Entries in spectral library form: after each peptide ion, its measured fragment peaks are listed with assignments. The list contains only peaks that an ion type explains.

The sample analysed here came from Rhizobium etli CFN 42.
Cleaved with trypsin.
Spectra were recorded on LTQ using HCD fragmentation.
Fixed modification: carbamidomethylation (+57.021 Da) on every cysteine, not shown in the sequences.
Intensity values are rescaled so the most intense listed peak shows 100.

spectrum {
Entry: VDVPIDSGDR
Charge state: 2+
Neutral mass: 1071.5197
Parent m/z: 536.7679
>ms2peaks
[973.462, 7] "y9"
[858.433, 7] "y8"
[759.365, 100] "y7"
[742.340, 2] "y7-NH3"
[741.352, 2] "y7-H2O"
[662.312, 13] "y6"
[585.255, 1] "PIDSGD internal"
[549.228, 25] "y5"
[434.201, 14] "y4"
[429.720, 7] "y8 2+"
[380.186, 48] "y7 2+"
[347.168, 1] "y3"
[326.172, 2] "PID internal"
[314.172, 6] "b3"
[296.161, 2] "b3-H2O"
[286.177, 1] "a3"
[215.103, 27] "b2"
[211.145, 5] "PI internal"
[197.129, 1] "VP internal"
[187.108, 6] "a2"
[183.150, 11] "PI-CO internal"
[175.119, 8] "y1"
[169.134, 1] "VP-CO internal"
}
Match probability: 99%